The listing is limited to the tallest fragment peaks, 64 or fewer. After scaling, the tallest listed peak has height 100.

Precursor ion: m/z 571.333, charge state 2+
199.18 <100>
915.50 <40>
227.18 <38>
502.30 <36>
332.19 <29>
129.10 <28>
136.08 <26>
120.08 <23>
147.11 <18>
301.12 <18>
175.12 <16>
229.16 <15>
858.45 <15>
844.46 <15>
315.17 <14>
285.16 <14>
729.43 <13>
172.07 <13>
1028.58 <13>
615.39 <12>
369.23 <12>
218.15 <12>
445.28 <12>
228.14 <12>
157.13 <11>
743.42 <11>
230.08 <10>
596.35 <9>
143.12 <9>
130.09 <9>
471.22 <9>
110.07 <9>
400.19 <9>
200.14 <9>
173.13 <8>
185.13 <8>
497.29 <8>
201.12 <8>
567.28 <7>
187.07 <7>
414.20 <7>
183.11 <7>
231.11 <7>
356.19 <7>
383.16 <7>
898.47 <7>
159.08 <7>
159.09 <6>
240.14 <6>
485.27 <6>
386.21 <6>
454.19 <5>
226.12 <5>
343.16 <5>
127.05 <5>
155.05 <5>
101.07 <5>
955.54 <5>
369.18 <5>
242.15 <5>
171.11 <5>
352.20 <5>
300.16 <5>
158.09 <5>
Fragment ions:
199.18 a2
915.50 y9
227.18 b2
502.30 y5
332.19 y3
129.10 y1-H2O
147.11 y1
301.12 internal ADN
844.46 y8
315.17 y3-NH3
285.16 internal NLG
729.43 y7
1028.58 y10
615.39 y6
218.15 y2
445.28 y4
228.14 internal NL
157.13 internal LA-CO
230.08 internal DN
143.12 internal LG-CO
130.09 y1-NH3
400.19 internal DNLG
200.14 y2-H2O
185.13 internal LA
201.12 y2-NH3
187.07 internal AD
414.20 internal LADN
356.19 internal GLNA
898.47 y9-NH3
159.08 internal AD-CO
485.27 y5-NH3
343.16 internal DNL
171.11 internal LG
300.16 internal LAD
Matches: {"ILADNLGLNAK": 0.99}
Elemental formula: C50H88N14O16 | Calculated mass: 1140.6503 Da | Backbone bonds with an ion: 10 of 10 | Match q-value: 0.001 | Order not shown by the fragments: none

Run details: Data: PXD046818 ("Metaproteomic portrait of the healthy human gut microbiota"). The sample: organism: human gut metagenome; material: feces; clinical group: healthy. The proteins had been digested by trypsin. Instrument: orbitrap (fragmentation by HCD).